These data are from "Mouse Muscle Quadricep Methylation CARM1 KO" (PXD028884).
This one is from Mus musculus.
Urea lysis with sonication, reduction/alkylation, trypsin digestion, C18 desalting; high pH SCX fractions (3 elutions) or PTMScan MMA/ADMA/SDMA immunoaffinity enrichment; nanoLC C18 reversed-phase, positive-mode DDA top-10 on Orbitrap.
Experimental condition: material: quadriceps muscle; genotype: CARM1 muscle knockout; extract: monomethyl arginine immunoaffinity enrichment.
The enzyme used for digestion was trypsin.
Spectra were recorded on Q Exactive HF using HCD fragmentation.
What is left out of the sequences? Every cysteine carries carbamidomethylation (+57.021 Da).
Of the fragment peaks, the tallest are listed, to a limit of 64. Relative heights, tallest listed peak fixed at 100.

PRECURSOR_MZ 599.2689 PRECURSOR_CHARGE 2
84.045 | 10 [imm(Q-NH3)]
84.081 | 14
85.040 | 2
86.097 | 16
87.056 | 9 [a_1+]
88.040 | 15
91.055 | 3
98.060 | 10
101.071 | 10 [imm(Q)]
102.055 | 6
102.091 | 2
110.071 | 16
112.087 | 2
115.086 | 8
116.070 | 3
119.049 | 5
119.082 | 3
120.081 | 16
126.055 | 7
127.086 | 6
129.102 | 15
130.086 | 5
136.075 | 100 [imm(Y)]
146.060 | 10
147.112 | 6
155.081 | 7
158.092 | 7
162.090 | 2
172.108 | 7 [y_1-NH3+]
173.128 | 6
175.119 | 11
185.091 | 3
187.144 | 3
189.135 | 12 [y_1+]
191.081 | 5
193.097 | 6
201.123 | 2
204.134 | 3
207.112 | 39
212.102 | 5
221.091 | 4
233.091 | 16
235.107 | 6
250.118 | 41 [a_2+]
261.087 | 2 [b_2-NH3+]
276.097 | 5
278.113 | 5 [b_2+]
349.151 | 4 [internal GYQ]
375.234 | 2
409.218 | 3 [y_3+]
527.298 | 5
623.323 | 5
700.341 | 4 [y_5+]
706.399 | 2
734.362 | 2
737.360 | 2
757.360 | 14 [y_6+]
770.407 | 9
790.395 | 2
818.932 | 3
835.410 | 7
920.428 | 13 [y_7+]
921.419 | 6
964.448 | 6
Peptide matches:
* NYYGYQGYR[+14.0157] (confidence 0.70)
* other (confidence 0.30)